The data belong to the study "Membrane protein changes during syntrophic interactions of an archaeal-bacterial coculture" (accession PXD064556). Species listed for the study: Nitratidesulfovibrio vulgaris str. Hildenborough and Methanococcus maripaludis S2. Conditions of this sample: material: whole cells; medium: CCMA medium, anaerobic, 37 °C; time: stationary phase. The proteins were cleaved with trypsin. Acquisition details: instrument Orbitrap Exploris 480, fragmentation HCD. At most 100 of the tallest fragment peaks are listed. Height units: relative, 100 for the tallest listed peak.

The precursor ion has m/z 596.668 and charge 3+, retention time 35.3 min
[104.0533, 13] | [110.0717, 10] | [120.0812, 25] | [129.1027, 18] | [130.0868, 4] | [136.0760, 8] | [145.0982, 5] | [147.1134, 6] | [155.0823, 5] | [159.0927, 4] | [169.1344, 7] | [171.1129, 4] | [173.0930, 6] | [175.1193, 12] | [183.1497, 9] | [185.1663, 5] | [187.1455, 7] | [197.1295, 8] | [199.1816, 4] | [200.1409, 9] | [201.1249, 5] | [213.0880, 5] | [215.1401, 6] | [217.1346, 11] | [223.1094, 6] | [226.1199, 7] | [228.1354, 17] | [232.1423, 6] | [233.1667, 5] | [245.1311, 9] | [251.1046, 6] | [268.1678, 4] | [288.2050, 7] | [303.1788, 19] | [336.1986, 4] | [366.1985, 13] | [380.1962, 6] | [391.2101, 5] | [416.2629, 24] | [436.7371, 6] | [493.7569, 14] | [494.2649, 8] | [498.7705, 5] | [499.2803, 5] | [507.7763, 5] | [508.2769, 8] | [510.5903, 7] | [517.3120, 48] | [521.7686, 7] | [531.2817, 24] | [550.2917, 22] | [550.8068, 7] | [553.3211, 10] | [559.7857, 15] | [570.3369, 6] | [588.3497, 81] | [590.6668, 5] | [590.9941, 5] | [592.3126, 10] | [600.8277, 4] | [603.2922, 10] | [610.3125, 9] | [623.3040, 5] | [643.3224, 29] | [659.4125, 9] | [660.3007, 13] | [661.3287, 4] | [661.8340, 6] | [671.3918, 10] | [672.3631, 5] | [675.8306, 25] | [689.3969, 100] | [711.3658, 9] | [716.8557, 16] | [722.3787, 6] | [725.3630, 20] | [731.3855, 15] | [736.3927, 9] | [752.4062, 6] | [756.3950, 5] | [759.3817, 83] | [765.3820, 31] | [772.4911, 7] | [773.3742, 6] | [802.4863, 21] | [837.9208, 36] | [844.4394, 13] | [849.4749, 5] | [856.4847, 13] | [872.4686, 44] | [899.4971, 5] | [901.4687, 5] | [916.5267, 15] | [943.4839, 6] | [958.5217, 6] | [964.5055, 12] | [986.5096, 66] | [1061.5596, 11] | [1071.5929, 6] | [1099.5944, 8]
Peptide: SFRPDGVLNLTATLAGR, 99%
Formula: C78H130N24O24
Theoretical neutral mass: 1786.9690 Da
Cleavages seen: 12 of 16
Taxon: Nitratidesulfovibrio vulgaris
Stretches of unproven order: S1-R3, P4-D5, G6-V7
Annotation: imm(F) 120.0812, internal-TA-CO 145.0982, internal-TA-H2O 155.0823, internal-TA 173.0930, y1 175.1193, internal-LT-CO 187.1455, internal-LT-H2O 197.1295, internal-LN-CO 200.1409, internal-PD 213.0880, internal-LT 215.1401, internal-LN 228.1354, y2 232.1423, y3 303.1788, y7-H2O(2+) 336.1986, b7(2+) 380.1962, b3 391.2101, y4 416.2629, b8(2+) 436.7371, b9(2+) 493.7569, y5 517.3120, y6-H2O 570.3369, y6 588.3497, prec-H2O(3+) 590.6668, prec-NH3(3+) 590.9941, b11-NH3(2+) 592.3126, b11(2+) 600.8277, b5 603.2922, y7-H2O 671.3918, y7-NH3 672.3631, y7 689.3969, a7 731.3855, b7 759.3817, y8 802.4863, b8 872.4686, y9-NH3 899.4971, y9 916.5267, b9 986.5096, a10 1071.5929, b10 1099.5944
Probably mixed in: MPDLIEFAEK, charge 2, m/z 596.80; its peaks: y1 147.1134, y4 494.2649, y5 623.3040, y6 736.3927, y7 849.4749, y8 964.5055, y9 1061.5596